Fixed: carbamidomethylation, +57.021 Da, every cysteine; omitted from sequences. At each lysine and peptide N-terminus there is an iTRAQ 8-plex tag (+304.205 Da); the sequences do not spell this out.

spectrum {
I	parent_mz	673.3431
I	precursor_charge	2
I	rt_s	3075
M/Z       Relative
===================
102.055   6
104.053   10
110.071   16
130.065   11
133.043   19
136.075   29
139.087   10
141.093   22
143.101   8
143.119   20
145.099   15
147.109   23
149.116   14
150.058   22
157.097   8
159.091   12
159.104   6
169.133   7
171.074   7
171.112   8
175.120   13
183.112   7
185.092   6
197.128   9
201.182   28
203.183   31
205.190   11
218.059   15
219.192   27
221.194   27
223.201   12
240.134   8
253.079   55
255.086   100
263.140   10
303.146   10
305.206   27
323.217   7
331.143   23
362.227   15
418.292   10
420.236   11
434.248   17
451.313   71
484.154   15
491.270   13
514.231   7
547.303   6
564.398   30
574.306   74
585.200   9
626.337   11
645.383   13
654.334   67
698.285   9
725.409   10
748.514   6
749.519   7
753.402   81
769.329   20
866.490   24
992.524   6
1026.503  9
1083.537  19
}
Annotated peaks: 102.06 immonium E, 104.05 immonium M, 133.04 immonium C(cam), 136.08 immonium Y, 150.06 y1, 263.14 y2, 331.14 internal ICG, 434.25 b1, 491.27 b2, 626.34 a3, 654.33 b3, 725.41 a4, 753.40 b4, 866.49 b5, 1026.50 b6, 1083.54 b7
Top hit: EGYVICGIM
Confidence: 99%
Calculated mass: 1344.6724 Da | Precursor error: -0.6 ppm | Cleavages seen: 8 of 8 | Species: Penaeus vannamei | Measured neutral mass: 1344.672 Da | Cleavage: one end was not made by the enzyme | Stretches of unproven order: none

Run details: organism=Penaeus vannamei. Sample details: material: hepatopancreas; treatment: white spot syndrome virus infection; time: 12 h post infection. Proteins were proteolysed with trypsin. Instrument of acquisition: Q Exactive HF.